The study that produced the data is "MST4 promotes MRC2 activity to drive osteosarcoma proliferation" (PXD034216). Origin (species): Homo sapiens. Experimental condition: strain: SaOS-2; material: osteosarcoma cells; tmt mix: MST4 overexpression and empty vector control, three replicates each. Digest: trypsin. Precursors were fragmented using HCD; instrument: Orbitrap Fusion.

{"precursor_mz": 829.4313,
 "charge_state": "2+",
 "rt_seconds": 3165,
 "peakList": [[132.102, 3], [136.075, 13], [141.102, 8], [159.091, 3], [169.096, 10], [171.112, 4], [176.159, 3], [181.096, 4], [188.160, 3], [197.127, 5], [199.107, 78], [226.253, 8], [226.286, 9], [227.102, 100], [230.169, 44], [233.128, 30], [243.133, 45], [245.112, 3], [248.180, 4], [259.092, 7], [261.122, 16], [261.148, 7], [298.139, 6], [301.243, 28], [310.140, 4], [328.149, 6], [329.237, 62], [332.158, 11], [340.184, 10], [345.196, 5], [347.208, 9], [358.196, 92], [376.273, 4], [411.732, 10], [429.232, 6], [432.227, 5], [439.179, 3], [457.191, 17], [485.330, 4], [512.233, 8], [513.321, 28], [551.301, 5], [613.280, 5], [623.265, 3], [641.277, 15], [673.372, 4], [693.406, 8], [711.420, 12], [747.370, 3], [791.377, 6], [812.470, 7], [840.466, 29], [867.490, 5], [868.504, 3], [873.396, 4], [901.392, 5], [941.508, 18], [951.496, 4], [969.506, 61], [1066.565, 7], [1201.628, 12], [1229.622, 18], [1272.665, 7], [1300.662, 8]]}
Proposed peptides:
- (tmt)-VPSPTEEPYAPEL - 0.99
Chemical formula: C73[13C]4H117N14[15N]O25
Error: +1.9 ppm
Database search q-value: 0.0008
Source protein: Molybdate-anion transporter (MFSD5, Q6N075)
Protein positions: 438-450
Precursor neutral mass: 1656.848 Da
Peak annotations: y1 132.102, y2 261.148, y3 358.196, y4 429.232, b1 329.237, b3 513.321, b5 711.420, b6 840.466, b7 969.506, b8 1066.565, b9 1229.622, b10 1300.662, y2-18 243.133, y3-18 340.184, b5-18 693.406, b7-18 951.496, a1 301.243, a3 485.330, a6 812.470, a7 941.508, a9 1201.628, a10 1272.665, int(AP-28) 141.102, int(AP) 169.096, int(PT-28) 171.112, int(PT-18) 181.096, int(PT) 199.107, int(EP) 227.102, int(PY-28) 233.128, int(EE) 259.092, int(PY) 261.122, int(APE) 298.139, int(PTE-18) 310.140, int(PTE) 328.149, int(PYA) 332.158, int(PTEE) 457.191, int(PSPTE) 512.233, int(PSPTEE) 641.277, imm(Y) 136.075, intact tag 230.169